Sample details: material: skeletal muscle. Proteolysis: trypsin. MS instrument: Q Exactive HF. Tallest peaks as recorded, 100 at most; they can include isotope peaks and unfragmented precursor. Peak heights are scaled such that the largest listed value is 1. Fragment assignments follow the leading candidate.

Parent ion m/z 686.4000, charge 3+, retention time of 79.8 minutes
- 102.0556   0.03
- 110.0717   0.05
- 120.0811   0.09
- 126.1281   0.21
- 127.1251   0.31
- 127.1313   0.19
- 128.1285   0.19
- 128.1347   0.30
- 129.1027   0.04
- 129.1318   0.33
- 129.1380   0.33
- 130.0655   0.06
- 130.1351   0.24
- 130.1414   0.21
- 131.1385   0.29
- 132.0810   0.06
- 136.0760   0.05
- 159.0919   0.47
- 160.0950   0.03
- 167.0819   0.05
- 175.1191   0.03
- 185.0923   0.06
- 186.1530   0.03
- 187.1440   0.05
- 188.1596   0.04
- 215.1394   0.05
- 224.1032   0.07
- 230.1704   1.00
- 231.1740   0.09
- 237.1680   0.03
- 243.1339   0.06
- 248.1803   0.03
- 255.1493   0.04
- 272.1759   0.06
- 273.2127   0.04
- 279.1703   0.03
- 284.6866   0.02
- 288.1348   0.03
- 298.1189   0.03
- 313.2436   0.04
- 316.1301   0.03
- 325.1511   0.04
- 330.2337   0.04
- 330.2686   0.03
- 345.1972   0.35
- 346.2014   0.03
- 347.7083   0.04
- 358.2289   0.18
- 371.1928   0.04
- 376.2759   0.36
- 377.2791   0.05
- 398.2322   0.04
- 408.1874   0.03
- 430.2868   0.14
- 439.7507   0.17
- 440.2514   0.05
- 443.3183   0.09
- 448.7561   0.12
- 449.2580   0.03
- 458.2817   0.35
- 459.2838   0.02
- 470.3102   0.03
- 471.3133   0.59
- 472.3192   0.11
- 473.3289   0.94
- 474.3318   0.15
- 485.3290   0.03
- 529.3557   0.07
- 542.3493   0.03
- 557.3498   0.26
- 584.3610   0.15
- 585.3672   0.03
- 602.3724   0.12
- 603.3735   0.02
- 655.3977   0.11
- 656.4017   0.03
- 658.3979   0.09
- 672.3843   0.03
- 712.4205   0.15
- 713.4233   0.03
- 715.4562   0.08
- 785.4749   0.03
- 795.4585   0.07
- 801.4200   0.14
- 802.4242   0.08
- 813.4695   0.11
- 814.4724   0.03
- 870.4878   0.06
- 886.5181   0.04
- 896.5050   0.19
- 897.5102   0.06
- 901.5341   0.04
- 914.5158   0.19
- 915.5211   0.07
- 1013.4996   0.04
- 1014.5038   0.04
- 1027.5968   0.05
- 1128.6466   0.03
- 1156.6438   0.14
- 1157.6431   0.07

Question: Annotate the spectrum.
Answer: 230.1704 cleaved tag, 473.3289 y2, 471.3133 b3, 159.0919 immonium W, 376.2759 y1, 129.1318 tag reporter, 129.1380 tag reporter, 127.1251 tag reporter, 128.1347 tag reporter, 131.1385 tag reporter, 130.1351 tag reporter, 130.1414 tag reporter, 126.1281 tag reporter, 896.5050 b8-H2O, 914.5158 b8, 127.1313 tag reporter, 128.1285 tag reporter, 358.2289 b2, 712.4205 b6, 584.3610 y3-H2O, 474.3318 y2+i, 1156.6438 b10, 602.3724 y3, 655.3977 b5, 472.3192 b3+i, 813.4695 b7, 443.3183 a3, 231.1740 cleaved tag+i, 715.4562 y4, 1157.6431 b10+i, 795.4585 b7-H2O, 915.5211 b8+i, 897.5102 b8-H2O+i, 243.1339 int IE, 185.0923 int PS, 215.1394 int TI, 187.1440 int TI-CO, 1027.5968 b9, 167.0819 int PS-H2O, 377.2791 y1+i, 886.5181 a8, 330.2337 a2, 901.5341 y5, 585.3672 y3-H2O+i, 713.4233 b6+i, 102.0556 immonium E, 288.1348 int EW-CO, 237.1680 y2^2, 785.4749 a7, 298.1189 int EW-H2O, 316.1301 int EW, 814.4724 b7+i, 656.4017 b5+i, 160.0950 immonium W+i, 1128.6466 a10, 603.3735 y3+i

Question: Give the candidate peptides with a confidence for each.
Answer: [TMT6plex]-GALPSGTTIEWLEPK[TMT6plex]
Confidence in the match: very strong
Other contenders: none close